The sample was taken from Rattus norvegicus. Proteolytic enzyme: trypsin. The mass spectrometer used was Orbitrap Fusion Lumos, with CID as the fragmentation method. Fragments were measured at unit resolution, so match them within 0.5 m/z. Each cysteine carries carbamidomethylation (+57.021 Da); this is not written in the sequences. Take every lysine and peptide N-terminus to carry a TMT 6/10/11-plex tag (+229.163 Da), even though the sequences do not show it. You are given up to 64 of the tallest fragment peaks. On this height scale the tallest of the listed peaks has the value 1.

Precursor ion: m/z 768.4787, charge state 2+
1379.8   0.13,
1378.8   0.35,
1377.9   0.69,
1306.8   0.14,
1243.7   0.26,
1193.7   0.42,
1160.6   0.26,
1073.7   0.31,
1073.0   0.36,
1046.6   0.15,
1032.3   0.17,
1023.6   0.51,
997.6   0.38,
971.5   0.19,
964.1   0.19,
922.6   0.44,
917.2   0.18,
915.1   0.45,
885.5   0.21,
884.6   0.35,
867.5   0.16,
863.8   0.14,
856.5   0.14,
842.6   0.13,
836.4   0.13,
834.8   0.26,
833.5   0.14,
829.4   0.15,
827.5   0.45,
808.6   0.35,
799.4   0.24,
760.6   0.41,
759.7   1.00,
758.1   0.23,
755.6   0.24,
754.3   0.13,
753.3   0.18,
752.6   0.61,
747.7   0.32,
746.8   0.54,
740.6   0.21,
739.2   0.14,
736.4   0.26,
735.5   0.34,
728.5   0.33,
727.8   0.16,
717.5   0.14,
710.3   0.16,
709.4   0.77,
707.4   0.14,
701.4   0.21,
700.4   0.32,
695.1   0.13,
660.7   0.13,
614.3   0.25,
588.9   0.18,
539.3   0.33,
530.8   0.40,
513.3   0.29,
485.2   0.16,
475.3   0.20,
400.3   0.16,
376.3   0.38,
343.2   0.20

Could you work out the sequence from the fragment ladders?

Precursor: m/z 768.4787; charge: 2+; neutral mass: 1534.943 Da.

y fragments, read from the C-terminus, starting with one water and one proton (19.018):
y1 376.3: +357.3 = K(+229.16)
y2 539.3: +163.0 = Y
y4 709.4: +170.1 = a mass that would fit A + V, or G + L/I
y5 808.6: +99.2 = V
y6 922.6: +114.0 = N
y7 1023.6: +101.0 = T
y9 1193.7: +170.1 = a mass that would fit A + V, or G + L/I
Delta mass, final y ion to intact peptide (MH+): 342.3 = L/I with the terminal +229.16

b series, reading in from the N-terminus, initial value a proton (1.007):
b1 343.2: +342.2 = L/I with the terminal +229.16
b2 400.3: +57.1 = G
b3 513.3: +113.0 = L/I
b4 614.3: +101.0 = T
b5 728.5: +114.2 = N
b6 827.5: +99.0 = V
b7 884.6: +57.1 = G
b8 997.6: +113.0 = L/I
b9 1160.6: +163.0 = Y
From the final b ion to the whole peptide (MH+ minus water): 357.3 = K(+229.16)

The matched peptide reads LGLTNVGIYK and has a calculated mass of 1534.949 Da. Note that the steps do not separate L from I.

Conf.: 99%
Peak annotations:
| m/z | ion |
|---|---|
| 376.3 | y1 |
| 539.3 | y2 |
| 709.4 | y4 |
| 808.6 | y5 |
| 922.6 | y6 |
| 1023.6 | y7 |
| 1193.7 | y9 |
| 343.2 | b1 |
| 400.3 | b2 |
| 513.3 | b3 |
| 614.3 | b4 |
| 728.5 | b5 |
| 827.5 | b6 |
| 884.6 | b7 |
| 997.6 | b8 |
| 1160.6 | b9 |
| 867.5 | b7-NH3 |
| 856.5 | a7 |
| 759.7 | precursor-H2O 2+ |
| 710.3 | y4 isotope |
| 885.5 | b7 isotope |